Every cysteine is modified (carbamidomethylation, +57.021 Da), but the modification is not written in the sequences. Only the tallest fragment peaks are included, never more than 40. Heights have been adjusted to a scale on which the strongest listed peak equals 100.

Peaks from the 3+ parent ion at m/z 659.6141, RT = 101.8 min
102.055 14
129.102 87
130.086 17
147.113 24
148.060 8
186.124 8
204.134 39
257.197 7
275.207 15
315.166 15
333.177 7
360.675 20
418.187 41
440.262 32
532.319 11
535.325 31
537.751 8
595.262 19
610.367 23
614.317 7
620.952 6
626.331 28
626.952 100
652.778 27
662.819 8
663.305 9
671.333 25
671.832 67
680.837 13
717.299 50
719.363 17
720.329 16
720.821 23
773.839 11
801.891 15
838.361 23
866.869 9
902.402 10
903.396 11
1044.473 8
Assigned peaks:
Imm-E 102.055
y_1-H2O 129.102
y_1-NH3 130.086
y_1 147.113
y_2-H2O 186.124
y_2 204.134
y_3-H2O 315.166
y_3 333.177
b_5++ 360.675
b_6++ 418.187
b_9-H3PO4++ 537.751
b_10-H3PO4++ 595.262
parent-H3PO4+++ 626.952
b_11-H3PO4++ 652.778
b_12-H3PO4++ 717.299
b_13-H3PO4++ 773.839
b_14-H3PO4++ 838.361
b_15-H3PO4++ 866.869
Rank 1: RRYEDDGIS[Phospho]DDEIEGK
Conf.: 0.99
Next best: -
Chemical formula: C77H122N23O36P; Calculated monoisotopic mass: 1975.8160 Da; Error: +2.2 ppm; Intensity explained: 57%; Bonds covered: 5 of 15; Measured neutral mass: 1975.820 Da; Order taken from the database: R1-D5, G7-I13

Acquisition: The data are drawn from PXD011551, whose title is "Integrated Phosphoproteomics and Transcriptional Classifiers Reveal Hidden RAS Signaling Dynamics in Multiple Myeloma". The biological material was derived from Homo sapiens. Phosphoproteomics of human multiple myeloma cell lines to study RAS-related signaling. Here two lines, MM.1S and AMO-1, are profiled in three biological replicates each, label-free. Experimental condition: health: multiple myeloma; strain: MM.1S; extract: phosphopeptide enrichment (Fe3+-IMAC). Protein cleavage by trypsin. Measured on Q Exactive Plus (HCD).